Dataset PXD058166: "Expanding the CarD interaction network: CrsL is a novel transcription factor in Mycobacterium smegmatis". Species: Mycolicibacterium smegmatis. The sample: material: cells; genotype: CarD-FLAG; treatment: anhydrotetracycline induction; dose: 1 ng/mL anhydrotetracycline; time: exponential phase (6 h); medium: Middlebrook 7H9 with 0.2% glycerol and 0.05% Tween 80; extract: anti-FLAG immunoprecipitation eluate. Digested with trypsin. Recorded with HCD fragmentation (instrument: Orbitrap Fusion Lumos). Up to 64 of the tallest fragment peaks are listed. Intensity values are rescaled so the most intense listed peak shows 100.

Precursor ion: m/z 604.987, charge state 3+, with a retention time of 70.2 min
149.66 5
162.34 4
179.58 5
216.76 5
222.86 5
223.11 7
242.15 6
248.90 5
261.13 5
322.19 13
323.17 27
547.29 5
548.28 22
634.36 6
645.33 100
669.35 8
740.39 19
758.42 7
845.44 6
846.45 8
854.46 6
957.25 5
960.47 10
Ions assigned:
mz,ion
242.15,b3
322.19,y2
323.17,y5++
548.28,y4
645.33,y5
669.35,b7
740.39,b8
758.42,y6
845.44,y7
960.47,y8
Peptide candidates:
1. LGADLQAALDSLPPEFR | almost certain, 99%
Elemental formula: C81H129N21O26
Matched intensity: 76%
Cleavages seen: 9 of 16
Protein match: ECF RNA polymerase sigma factor SigE (sigE, A0R2D4)
Taxon: Mycolicibacterium smegmatis
Neutral mass: 1811.939 Da
Residues whose order the peaks leave open: L1-A3, D4-A7, P14-E15, F16-R17